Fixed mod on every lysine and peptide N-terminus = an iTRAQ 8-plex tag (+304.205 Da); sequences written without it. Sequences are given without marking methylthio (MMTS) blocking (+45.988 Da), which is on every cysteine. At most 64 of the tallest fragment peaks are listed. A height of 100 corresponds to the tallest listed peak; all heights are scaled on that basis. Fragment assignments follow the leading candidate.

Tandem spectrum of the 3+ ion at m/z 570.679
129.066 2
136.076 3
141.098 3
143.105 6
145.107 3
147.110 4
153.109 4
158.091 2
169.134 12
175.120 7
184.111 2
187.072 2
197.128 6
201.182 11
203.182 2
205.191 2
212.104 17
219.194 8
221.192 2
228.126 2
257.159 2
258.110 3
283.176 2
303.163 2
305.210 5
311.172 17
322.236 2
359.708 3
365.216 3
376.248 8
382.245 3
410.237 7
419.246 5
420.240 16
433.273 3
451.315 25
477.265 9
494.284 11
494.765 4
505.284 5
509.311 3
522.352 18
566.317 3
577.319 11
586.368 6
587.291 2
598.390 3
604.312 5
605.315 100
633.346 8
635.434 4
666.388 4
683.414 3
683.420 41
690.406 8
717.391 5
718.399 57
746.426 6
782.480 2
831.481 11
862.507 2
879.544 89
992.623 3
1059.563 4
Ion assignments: 175.120 y(1) +R, 586.368 y(5), 683.420 y(6) +P, 782.480 y(7) +V, 879.544 y(8) +P, 992.623 y(9) +L, 420.240 b(1) +D, 477.265 b(2) +G, 605.315 b(3) +Q, 718.399 b(4) +I, 831.481 b(5) +L, 158.091 y(1)-NH3, 257.159 y(2)-NH3, 666.388 y(6)-NH3, 862.507 y(8)-NH3, 577.319 a(3), 690.406 a(4), 169.134 internal-PV-CO, 197.128 internal-PV, 212.104 internal-PN, 311.172 internal-VPN, 410.237 internal-VPNV, 509.311 internal-PNVVV, 305.210 cleaved tag
Putative peptide: DGQILPVPNVVVR
Chance of being right: 0.99
Other contenders: none in contention
PTMs: only the fixed ones; Chemical formula: C70[13C]7H132N21[15N]O21; Calculated mass: 1709.0143 Da; Share of listed intensity explained: 69%; Bond coverage: 9 of 12; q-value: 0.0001; Protein: Protein RCC2 (RCC2, Q9P258); Position in protein: 321-333; Neutral mass: 1709.015 Da; Residues the ladder does not order: N9-V12

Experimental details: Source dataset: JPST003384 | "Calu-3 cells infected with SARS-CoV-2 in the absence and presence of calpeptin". The sample was sourced from Homo sapiens. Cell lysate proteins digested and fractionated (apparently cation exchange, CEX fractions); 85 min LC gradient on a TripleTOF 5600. Sample details: strain: Calu-3; material: cells. Protease for the digest: trypsin. Instrument used: TripleTOF 5600.